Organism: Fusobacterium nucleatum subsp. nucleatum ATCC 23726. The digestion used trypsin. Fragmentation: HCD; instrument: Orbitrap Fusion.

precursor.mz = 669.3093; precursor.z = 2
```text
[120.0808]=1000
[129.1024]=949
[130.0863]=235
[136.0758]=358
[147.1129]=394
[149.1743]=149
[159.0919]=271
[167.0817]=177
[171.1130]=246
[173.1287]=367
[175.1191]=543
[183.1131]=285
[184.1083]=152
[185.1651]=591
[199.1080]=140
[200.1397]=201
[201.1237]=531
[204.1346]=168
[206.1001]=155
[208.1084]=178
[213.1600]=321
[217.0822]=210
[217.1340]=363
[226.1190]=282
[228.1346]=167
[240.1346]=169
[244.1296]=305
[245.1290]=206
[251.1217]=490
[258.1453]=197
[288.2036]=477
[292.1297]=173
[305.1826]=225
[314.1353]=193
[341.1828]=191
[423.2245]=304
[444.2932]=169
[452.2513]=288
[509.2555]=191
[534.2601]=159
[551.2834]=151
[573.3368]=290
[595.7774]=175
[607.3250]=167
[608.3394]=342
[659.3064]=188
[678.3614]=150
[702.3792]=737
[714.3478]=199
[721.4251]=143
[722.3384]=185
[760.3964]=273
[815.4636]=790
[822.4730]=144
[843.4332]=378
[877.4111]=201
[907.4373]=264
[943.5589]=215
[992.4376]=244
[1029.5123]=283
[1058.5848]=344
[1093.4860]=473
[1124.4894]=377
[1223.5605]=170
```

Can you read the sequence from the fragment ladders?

With a charge of 2+, the precursor at m/z 669.3093 amounts to 1336.604 Da as a neutral molecule.

The y series goes from the C-terminus, and its starting value is water plus a proton (19.018):
y1 147.1129: +128.0951 = K
y3 423.2245: +276.1116 = perhaps E + F (order unknown)
y4 551.2834: +128.0589 = Q
y5 714.3478: +163.0644 = Y
y6 877.4111: +163.0633 = Y
y7 992.4376: +115.0265 = D
y8 1093.4860: +101.0484 = T
What is left from the last y ion to MH+: 244.13 = perhaps F + P, or L/I + M (order unknown)

Combined: <244.13>TDYYQ<276.1116>K. These steps give only the mass of each gap.

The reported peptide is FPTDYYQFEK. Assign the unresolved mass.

- FP: calculated 244.121, observed 244.13
- FE: calculated 276.111, observed 276.1116
Calculated mass 1336.598 Da; observed 1336.604 Da.

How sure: 99%
Peak identities:
* 147.1129 = y1
* 423.2245 = y3
* 551.2834 = y4
* 714.3478 = y5
* 877.4111 = y6
* 992.4376 = y7
* 1093.4860 = y8
* 595.7774 = y9++
* 245.1290 = b2
* 129.1024 = y1-H2O
* 130.0863 = y1-NH3
* 258.1453 = y2-H2O
* 534.2601 = y4-NH3
* 217.1340 = a2
* 314.1353 = int(PTD)
* 120.0808 = F immonium
* 136.0758 = Y immonium
Likely also present: MFDKLEEVVAR, charge 2, m/z 668.85; its peaks: y1 175.1191, y4 444.2932, y5 573.3368, y6 702.3792, y7 815.4636, y8 943.5589, y9 1058.5848